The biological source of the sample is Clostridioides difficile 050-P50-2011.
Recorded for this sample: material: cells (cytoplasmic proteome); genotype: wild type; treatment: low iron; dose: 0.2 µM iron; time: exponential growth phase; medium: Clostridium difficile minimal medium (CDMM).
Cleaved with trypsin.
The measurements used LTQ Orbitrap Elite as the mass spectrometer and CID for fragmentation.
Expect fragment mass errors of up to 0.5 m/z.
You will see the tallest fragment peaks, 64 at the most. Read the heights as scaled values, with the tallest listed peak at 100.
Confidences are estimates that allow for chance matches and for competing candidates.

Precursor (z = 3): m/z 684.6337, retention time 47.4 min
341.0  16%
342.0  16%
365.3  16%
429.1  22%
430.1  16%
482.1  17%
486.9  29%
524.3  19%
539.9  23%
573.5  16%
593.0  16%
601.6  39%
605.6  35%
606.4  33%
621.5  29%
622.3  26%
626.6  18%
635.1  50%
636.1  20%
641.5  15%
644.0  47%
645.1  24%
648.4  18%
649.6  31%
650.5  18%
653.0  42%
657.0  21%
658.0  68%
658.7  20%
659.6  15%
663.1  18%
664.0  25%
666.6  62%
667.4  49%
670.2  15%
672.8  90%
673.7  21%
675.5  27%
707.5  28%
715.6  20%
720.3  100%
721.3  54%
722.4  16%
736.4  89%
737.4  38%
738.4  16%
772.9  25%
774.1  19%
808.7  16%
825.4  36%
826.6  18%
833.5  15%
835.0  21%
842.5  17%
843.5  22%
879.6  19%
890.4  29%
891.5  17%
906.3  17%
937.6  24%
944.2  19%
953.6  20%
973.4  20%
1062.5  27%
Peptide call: ENGHTVGFMGDGIN(deam)DAAAM(ox)K
Confidence: 0.45
Alternatives: EN(deam)GHTVGFMGDGINDAAAM(ox)K (0.35); ENGHTVGFMGDGINDAAAM(ox)K picked at isotope +1 (0.15)
Peak identities (top candidate):
y3 365.3
y12++ 605.6
b8 842.5
b9 973.4
b11++ 573.5
b12++ 601.6
y9-NH3 890.4
y9-NH3 13C 891.5